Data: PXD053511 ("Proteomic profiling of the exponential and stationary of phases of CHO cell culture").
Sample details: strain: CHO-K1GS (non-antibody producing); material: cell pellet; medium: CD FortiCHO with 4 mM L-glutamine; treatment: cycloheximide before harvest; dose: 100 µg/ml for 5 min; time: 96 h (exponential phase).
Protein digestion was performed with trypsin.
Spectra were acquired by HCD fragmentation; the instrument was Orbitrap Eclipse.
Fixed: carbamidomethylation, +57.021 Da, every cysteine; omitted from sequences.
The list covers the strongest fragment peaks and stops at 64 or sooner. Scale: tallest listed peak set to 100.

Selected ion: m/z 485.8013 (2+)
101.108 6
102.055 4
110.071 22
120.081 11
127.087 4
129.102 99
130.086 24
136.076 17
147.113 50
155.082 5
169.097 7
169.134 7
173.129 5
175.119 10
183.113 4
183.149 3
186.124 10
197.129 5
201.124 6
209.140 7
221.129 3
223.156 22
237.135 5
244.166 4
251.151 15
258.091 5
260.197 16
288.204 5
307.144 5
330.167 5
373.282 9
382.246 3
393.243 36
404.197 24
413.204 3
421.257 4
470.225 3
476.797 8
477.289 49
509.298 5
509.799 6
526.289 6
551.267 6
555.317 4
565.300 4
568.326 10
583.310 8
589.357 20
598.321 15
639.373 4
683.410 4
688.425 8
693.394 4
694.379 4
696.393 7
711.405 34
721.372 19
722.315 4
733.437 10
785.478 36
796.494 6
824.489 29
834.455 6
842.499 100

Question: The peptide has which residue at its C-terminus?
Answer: K, that is, lysine.

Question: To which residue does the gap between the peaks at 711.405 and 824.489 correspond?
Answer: Measured gap 113.084 versus residue mass 113.084: a match to leucine or isoleucine (L/I).

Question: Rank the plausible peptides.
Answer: KGPVSELLK
Certainty: 99%

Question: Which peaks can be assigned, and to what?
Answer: 147.113 (y1) | 260.197 (y2) | 373.282 (y3) | 589.357 (y5) | 688.425 (y6) | 785.478 (y7) | 393.243 (y7^2+) | 842.499 (y8) | 186.124 (b2) | 382.246 (b4) | 598.321 (b6) | 711.405 (b7) | 824.489 (b8) | 129.102 (y1-H2O) | 130.086 (y1-NH3) | 169.097 (b2-NH3) | 183.113 (b4-NH3^2+) | 693.394 (b7-H2O) | 694.379 (b7-NH3) | 101.108 (a1) | 683.410 (a7) | 796.494 (a8) | 476.797 (precursor-H2O^2+) | 477.289 (precursor-NH3^2+) | 127.087 (int GP-CO) | 155.082 (int GP) | 169.134 (int PV-CO) | 197.129 (int PV) | 330.167 (int SEL) | 413.204 (int PVSE) | 526.289 (int PVSEL) | 639.373 (int PVSELL) | 102.055 (imm. E)

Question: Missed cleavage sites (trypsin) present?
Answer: 1 missed: after K1.

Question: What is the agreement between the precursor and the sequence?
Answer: The m/z should be 485.8002 in theory, so the error is +2.2 ppm.

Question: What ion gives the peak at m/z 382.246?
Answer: The peak at m/z 382.246 is assigned to b4, which represents the first 4 residues (KGPV), charge 1+.

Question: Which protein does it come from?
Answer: Cathepsin D (Ctsd, G3I4W7), residues 64 to 72.